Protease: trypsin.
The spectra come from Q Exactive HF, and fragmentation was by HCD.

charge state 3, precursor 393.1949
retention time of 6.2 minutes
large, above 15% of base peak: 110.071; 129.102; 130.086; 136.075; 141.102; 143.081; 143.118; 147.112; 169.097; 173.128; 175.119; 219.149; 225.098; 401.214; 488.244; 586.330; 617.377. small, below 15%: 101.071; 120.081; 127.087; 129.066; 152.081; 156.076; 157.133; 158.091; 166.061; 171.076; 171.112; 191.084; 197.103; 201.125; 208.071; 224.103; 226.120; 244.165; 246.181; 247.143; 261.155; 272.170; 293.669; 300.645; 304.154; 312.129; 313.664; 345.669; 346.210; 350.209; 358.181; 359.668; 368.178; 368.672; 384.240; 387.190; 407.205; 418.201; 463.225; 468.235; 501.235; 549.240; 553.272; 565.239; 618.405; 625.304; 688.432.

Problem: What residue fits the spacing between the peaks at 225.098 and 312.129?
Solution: The distance between the peaks is 87.031, which fits the residue mass of serine (S), 87.032.

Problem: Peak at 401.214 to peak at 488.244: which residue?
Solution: The gap comes to 87.030. The residue that fits is serine (S), residue mass 87.032.

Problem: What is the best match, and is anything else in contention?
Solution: SHSIQHSPER - very high, 99%

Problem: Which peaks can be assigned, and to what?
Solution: 110.071 is imm. H, 175.119 is y1, 225.098 is b2, 488.244 is y4, 401.214 is y3, 101.071 is imm. Q, 197.103 is a2, 553.272 is b5, 625.304 is y5, 158.091 is y1-NH3, 368.178 is y6-H2O^2, 407.205 is b4-H2O, 368.672 is y6-NH3^2, 304.154 is y5-H2O^2, 345.669 is b6^2, 312.129 is b3, 387.190 is p-H2O^3, 468.235 is y8-H2O^2

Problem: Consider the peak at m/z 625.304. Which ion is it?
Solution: Peak m/z 625.304 -> y5: the last 5 residues (HSPER), charge 1+.

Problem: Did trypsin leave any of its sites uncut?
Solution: None.